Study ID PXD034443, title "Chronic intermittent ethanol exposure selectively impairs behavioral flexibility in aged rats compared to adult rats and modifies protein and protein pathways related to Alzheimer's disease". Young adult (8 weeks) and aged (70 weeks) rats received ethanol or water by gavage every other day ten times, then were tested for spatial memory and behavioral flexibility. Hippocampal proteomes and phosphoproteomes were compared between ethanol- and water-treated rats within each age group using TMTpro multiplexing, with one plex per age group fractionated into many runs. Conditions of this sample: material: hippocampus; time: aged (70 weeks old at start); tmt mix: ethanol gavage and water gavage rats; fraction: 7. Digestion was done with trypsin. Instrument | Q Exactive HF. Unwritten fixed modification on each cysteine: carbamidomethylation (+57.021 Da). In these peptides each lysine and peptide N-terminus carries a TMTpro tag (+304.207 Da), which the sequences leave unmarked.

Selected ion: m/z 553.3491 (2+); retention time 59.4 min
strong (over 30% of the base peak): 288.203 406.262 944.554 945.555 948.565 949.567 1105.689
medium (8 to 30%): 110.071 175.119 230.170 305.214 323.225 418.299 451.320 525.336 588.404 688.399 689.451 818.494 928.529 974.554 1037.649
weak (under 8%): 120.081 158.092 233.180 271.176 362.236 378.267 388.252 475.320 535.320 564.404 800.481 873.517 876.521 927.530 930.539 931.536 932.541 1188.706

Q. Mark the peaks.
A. 158.092 y1-NH3; 175.119 y1; 271.176 y2-NH3; 288.203 y2; 305.214 cleaved tag; 418.299 b1; 475.320 b2; 588.404 b3; 688.399 y6; 689.451 b4; 800.481 b5-H2O; 818.494 b5; 1105.689 precursor

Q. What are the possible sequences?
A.
1. LGLTEIR, probability 99%

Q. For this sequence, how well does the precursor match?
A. That is an error of +0.8 ppm, since the calculated m/z is 553.3487.